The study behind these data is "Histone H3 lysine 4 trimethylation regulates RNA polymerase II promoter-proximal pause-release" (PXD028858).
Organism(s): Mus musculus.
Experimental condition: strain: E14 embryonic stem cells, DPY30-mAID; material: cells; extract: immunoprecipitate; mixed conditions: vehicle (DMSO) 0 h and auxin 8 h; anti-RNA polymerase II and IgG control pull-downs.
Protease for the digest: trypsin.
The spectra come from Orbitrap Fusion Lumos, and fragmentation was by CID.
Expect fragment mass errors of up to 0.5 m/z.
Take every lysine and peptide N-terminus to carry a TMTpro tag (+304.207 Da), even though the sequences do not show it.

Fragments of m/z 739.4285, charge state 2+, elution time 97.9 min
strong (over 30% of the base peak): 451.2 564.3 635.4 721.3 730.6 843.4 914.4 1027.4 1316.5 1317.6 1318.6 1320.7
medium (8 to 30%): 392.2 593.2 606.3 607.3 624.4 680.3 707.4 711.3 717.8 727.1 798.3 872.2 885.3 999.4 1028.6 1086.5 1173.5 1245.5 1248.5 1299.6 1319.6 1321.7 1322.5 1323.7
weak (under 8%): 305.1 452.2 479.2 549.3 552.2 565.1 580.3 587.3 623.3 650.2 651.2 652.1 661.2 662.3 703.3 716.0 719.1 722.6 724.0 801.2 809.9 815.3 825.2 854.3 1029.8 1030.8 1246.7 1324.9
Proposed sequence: SSNSYAIK 0.99
Formula: C53[13C]14H110N12[15N]4O20
Calculated monoisotopic mass: 1476.8433 Da
Share of listed intensity explained: 45%
Bond coverage: 7 of 7
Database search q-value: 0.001
From protein: Small ribosomal subunit protein uS7 (Rps5, P97461)
Neutral mass: 1476.842 Da
Peptide ends: one end was not made by the enzyme
Stretches of unproven order: none
Ion assignments:
392.2  b1
451.2  y1 or a2
479.2  b2
564.3  y2
565.1  y2 13C
593.2  b3
635.4  y3
680.3  b4
730.6  precursor-H2O++
798.3  y4
815.3  a5
825.2  b5-H2O
843.4  b5
885.3  y5
914.4  b6
999.4  y6
1027.4  b7
1028.6  b7 13C
1086.5  y7